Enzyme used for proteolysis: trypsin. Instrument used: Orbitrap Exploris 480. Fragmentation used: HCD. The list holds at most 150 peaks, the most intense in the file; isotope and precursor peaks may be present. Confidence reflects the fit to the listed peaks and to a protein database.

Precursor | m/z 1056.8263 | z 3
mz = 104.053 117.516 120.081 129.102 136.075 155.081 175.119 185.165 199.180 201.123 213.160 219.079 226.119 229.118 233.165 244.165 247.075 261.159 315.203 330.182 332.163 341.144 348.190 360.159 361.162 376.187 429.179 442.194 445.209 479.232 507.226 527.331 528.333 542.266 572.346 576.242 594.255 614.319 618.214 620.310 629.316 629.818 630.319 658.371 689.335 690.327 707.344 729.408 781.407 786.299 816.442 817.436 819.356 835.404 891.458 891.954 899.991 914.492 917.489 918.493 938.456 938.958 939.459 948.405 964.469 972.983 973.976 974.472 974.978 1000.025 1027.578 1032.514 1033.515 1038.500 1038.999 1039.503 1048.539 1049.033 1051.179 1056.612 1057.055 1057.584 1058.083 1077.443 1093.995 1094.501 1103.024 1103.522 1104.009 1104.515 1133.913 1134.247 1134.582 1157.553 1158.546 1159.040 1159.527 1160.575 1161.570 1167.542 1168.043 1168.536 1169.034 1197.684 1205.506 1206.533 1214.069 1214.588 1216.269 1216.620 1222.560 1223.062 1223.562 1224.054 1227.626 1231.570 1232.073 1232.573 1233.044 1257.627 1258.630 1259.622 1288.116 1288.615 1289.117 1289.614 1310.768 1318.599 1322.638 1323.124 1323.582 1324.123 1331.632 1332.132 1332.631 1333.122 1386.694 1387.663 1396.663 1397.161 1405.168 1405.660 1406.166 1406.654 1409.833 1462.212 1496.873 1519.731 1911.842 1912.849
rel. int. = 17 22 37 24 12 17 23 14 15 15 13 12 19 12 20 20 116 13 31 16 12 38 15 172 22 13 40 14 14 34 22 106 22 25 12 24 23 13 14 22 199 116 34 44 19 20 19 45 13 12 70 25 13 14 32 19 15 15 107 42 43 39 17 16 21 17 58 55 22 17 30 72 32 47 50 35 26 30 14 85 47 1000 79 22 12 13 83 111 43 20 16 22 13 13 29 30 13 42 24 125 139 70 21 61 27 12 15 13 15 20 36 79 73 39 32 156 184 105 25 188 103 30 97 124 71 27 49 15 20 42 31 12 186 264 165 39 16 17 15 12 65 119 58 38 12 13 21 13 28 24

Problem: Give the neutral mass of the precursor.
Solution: 3167.457 Da, where the mass equals 3 times (m/z − 1.00728).

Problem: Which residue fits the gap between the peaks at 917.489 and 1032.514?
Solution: Measured gap 115.025 versus residue mass 115.027: a match to aspartate (D).

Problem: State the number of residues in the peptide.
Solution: It has 29 residues.

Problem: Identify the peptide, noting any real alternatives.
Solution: {"MDLFSLQEEEAREGFEPGADTSAMPLAAR": "99%"}

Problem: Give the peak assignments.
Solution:
104.053  immonium M
120.081  immonium F
155.081  internal PG
175.119  y1
201.123  internal SL
219.079  a2
226.119  internal PGA
229.118  internal DL
233.165  internal LF-CO
247.075  b2
261.159  internal LF
330.182  internal LFS-H2O
332.163  a3
341.144  internal PGAD
348.190  internal LFS
360.159  b3
361.162  b3 isotope
376.187  internal DLF
442.194  internal PGADT
479.232  a4
507.226  b4
527.331  y5
528.333  y5 isotope
594.255  b5
620.310  y13-H2O++
629.316  y13++
629.818  y13++ isotope
630.319  y13++ 2nd isotope
658.371  y6
689.335  b6-H2O
707.344  b6
729.408  y7
816.442  y8
835.404  b7
917.489  y9
918.493  y9 isotope
938.456  y18++
938.958  y18++ isotope
939.459  y18++ 2nd isotope
973.976  y19++
974.472  y19++ isotope
974.978  y19++ 2nd isotope
1032.514  y10
1033.515  y10 isotope
1038.500  y20++
1038.999  y20++ isotope
1039.503  y20++ 2nd isotope
1103.024  y21++
1103.522  y21++ isotope
1160.575  y12
1161.570  y12 isotope
1167.542  y22++
1168.043  y22++ isotope
1168.536  y22++ 2nd isotope
1169.034  y22++ 3rd isotope
1205.506  b10-NH3
1222.560  y23-H2O++
1223.062  y23-NH3++
1223.562  y23-NH3++ isotope
1224.054  y23-NH3++ 2nd isotope
1231.570  y23++
1232.073  y23++ isotope
1232.573  y23++ 2nd isotope
1257.627  y13
1258.630  y13 isotope
1288.116  y24++
1288.615  y24++ isotope
1289.117  y24++ 2nd isotope
1289.614  y24++ 3rd isotope
1323.124  y25-NH3++
1331.632  y25++
1332.132  y25++ isotope
1332.631  y25++ 2nd isotope
1333.122  y25++ 3rd isotope
1405.168  y26++
1405.660  y26++ isotope
1406.166  y26++ 2nd isotope
1911.842  b16
1912.849  b16 isotope

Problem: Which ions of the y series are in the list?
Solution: y1, y5, y6, y7, y8, y9, y10, y12, y13, y18, y19, y20, y21, y22, y23, y24, y25 and y26.

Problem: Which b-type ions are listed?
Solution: b2, b3, b4, b5, b6, b7 and b16.